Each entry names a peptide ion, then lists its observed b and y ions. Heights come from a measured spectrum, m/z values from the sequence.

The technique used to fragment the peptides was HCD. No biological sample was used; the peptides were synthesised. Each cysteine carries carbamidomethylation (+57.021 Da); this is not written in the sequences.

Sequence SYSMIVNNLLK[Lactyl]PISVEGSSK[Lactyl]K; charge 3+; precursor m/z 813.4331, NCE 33
* peak 147.113 6 y1
* peak 251.103 8 b2
* peak 338.135 12 b3
* peak 347.229 6 y2
* peak 434.261 6 y3
* peak 469.175 5 b4
* peak 521.293 4 y4
* peak 552.301 15 y10++
* peak 578.314 22 y5
* peak 582.259 6 b5
* peak 652.359 6 y11++
* peak 681.328 2 b6
* peak 707.357 19 y6
* peak 806.425 11 y7
* peak 893.457 50 y8
* peak 909.413 4 b8
* peak 1006.542 9 y9
* peak 1022.498 10 b9
* peak 1103.594 100 y10
* peak 1135.582 5 b10
* peak 1303.710 16 y11
* peak 1416.794 5 y12

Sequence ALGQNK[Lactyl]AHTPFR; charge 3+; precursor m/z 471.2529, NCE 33
* peak 175.119 42 y1
* peak 185.128 42 b2
* peak 242.150 11 b3
* peak 322.187 6 y2
* peak 329.177 4 y5++
* peak 364.696 3 y6++
* peak 419.240 100 y3
* peak 464.754 16 y7++
* peak 520.288 60 y4
* peak 521.775 25 y8++
* peak 585.804 5 y9++
* peak 614.315 80 y10++
* peak 657.347 76 y5
* peak 670.857 4 y11++
* peak 684.367 4 b6
* peak 728.384 88 y6
* peak 928.500 27 y7
* peak 1042.543 41 y8

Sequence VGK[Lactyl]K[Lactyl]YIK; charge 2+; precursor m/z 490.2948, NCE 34
* peak 147.113 46 y1
* peak 157.097 8 b2
* peak 260.197 9 y2
* peak 357.213 11 b3
* peak 412.250 3 y5++
* peak 423.260 16 y3
* peak 440.761 4 y6++
* peak 557.329 5 b4
* peak 623.376 25 y4
* peak 720.393 39 b5
* peak 823.492 19 y5
* peak 833.477 6 b6
* peak 880.514 100 y6

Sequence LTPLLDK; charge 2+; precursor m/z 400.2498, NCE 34
* peak 147.113 95 y1
* peak 215.139 45 b2
* peak 262.140 78 y2
* peak 293.184 39 y5++
* peak 375.224 100 y3
* peak 488.308 55 y4
* peak 585.361 99 y5
* peak 686.408 9 y6

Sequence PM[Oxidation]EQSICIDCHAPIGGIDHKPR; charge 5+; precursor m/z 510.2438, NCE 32
* peak 175.119 68 y1
* peak 245.095 27 b2
* peak 269.166 55 y4++
* peak 272.172 36 y2
* peak 326.680 8 y5++
* peak 363.877 3 y10+++
* peak 374.138 31 b3
* peak 383.222 2 y6++
* peak 387.556 4 y11+++
* peak 400.267 10 y3
* peak 411.733 6 y7++
* peak 440.243 24 y8++
* peak 496.785 19 y9++
* peak 502.197 61 b4
* peak 524.928 1 y14+++
* peak 537.326 43 y4
* peak 545.312 62 y10++
* peak 580.830 53 y11++
* peak 589.229 100 b5
* peak 649.360 7 y12++
* peak 652.353 23 y5
* peak 702.313 17 b6
* peak 822.458 3 y7
* peak 879.480 28 y8
* peak 891.884 2 b16++
* peak 948.426 2 b17++
* peak 992.564 9 y9
* peak 1089.616 10 y10

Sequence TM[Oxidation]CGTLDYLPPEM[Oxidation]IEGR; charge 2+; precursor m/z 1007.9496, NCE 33
* peak 175.119 13 y1
* peak 232.140 11 y2
* peak 249.090 18 b2
* peak 361.183 5 y3
* peak 466.142 4 b4
* peak 474.267 4 y4
* peak 621.302 8 y5
* peak 750.345 5 y6
* peak 847.398 6 y7
* peak 944.451 100 y8
* peak 1057.535 12 y9
* peak 1220.598 10 y10
* peak 1335.625 13 y11

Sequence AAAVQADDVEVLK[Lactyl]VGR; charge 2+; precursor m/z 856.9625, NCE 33
* peak 143.081 26 b2
* peak 175.119 61 y1
* peak 214.119 84 b3
* peak 232.140 26 y2
* peak 313.187 13 b4
* peak 331.209 16 y3
* peak 441.246 4 b5
* peak 512.283 4 b6
* peak 531.325 27 y4
* peak 644.409 27 y5
* peak 691.862 11 b13++
* peak 743.477 23 y6
* peak 872.520 34 y7
* peak 971.588 30 y8
* peak 1086.615 34 y9
* peak 1201.642 52 y10
* peak 1272.679 100 y11
* peak 1382.716 13 b13
* peak 1400.738 54 y12
* peak 1499.806 9 y13

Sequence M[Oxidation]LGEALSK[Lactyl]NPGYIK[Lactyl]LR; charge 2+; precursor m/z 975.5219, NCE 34
* peak 175.119 19 y1
* peak 261.127 29 b2
* peak 288.203 7 y2
* peak 318.148 7 b3
* peak 447.191 11 b4
* peak 488.319 15 y3
* peak 518.228 11 b5
* peak 601.403 9 y4
* peak 764.466 5 y5
* peak 821.488 4 y6
* peak 918.541 100 y7
* peak 1032.584 51 y8
* peak 1232.700 31 y9
* peak 1319.732 78 y10
* peak 1432.816 37 y11
* peak 1503.853 25 y12
* peak 1632.896 5 y13
* peak 1689.917 13 y14

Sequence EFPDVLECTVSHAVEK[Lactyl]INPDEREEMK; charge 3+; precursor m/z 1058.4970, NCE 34
* peak 147.113 27 y1
* peak 277.118 9 b2
* peak 278.153 23 y2
* peak 821.382 29 y6
* peak 948.960 13 y15++
* peak 1033.462 28 y8
* peak 1091.471 12 b9
* peak 1147.505 26 y9
* peak 1237.070 12 y20++
* peak 1260.589 15 y10
* peak 1343.147 100 y22++
* peak 1688.816 14 y13

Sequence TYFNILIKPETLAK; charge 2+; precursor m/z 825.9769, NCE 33
* peak 147.113 44 y1
* peak 218.150 16 y2
* peak 265.118 76 b2
* peak 412.187 9 b3
* peak 432.282 15 y4
* peak 526.230 32 b4
* peak 620.387 10 y11++
* peak 639.314 25 b5
* peak 658.377 100 y6
* peak 693.921 12 y12++
* peak 786.472 42 y7
* peak 899.556 49 y8
* peak 1012.640 88 y9
* peak 1125.724 20 y10
* peak 1239.767 25 y11
* peak 1386.836 14 y12

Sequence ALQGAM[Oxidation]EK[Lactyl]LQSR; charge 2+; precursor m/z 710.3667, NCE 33
* peak 175.119 23 y1
* peak 185.128 37 b2
* peak 262.151 39 y2
* peak 313.187 16 b3
* peak 370.208 8 b4
* peak 390.210 43 y3
* peak 490.247 5 y7++
* peak 503.294 58 y4
* peak 525.766 4 y8++
* peak 618.306 11 y10++
* peak 703.410 37 y5
* peak 832.452 51 y6
* peak 979.488 39 y7
* peak 1050.525 18 y8
* peak 1107.546 100 y9
* peak 1235.605 20 y10

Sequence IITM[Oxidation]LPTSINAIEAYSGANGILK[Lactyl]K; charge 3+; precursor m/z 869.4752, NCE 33
* peak 147.113 50 y1
* peak 227.175 29 b2
* peak 328.223 12 b3
* peak 347.229 76 y2
* peak 460.313 79 y3
* peak 475.258 58 b4
* peak 573.397 10 y4
* peak 588.343 66 b5
* peak 630.419 36 y5
* peak 744.461 38 y6
* peak 815.499 20 y7
* peak 872.520 76 y8
* peak 959.552 100 y9
* peak 986.559 17 b9
* peak 1122.615 57 y10
* peak 1171.639 41 b11
* peak 1193.652 36 y11
* peak 1322.695 36 y12
* peak 1506.816 7 y14

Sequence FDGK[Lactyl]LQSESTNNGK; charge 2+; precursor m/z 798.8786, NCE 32
* peak 147.113 11 y1
* peak 204.134 23 y2
* peak 263.103 32 b2
* peak 318.177 26 y3
* peak 320.124 17 b3
* peak 375.175 2 y7++
* peak 432.220 25 y4
* peak 489.232 1 b8++
* peak 520.240 50 b4
* peak 533.268 21 y5
* peak 620.300 48 y6
* peak 633.324 12 b5
* peak 639.320 2 y11++
* peak 640.294 1 b11++
* peak 667.831 1 y12++
* peak 749.342 26 y7
* peak 761.383 6 b6
* peak 836.374 100 y8
* peak 848.415 4 b7
* peak 964.433 68 y9
* peak 977.457 1 b8
* peak 1064.490 1 b9
* peak 1077.517 68 y10
* peak 1277.633 4 y11
* peak 1334.655 4 y12
* peak 1449.682 1 y13